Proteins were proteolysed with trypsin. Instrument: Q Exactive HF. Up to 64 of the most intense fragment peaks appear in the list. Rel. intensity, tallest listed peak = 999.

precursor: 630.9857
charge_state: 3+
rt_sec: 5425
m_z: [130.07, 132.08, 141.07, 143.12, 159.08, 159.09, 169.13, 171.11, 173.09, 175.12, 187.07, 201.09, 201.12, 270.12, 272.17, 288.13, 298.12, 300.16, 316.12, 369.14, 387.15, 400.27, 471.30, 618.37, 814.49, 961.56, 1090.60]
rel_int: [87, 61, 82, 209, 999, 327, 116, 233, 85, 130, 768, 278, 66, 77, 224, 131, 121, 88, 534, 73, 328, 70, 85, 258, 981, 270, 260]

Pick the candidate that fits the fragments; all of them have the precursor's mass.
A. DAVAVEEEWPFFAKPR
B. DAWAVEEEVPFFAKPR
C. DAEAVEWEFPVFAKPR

Option C. Number of matched b and y ions: 6 for A, 8 for B and 10 for C.

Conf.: 0.99
Explained peaks: y1 +R at 175.12 | y2 +P at 272.17 | y4 +AK at 471.30 | y5 +F at 618.37 | y7 +PV at 814.49 | y8 +F at 961.56 | y9 +E at 1090.60 | b2 +DA at 187.07 | b3 +E at 316.12 | b4 +A at 387.15 | b4-H2O at 369.14 | a2 at 159.08 | AV-CO internal at 143.12 | AV internal at 171.11 | AE-CO internal at 173.09 | AE internal at 201.09 | EAV internal at 300.16 | W immonium at 159.09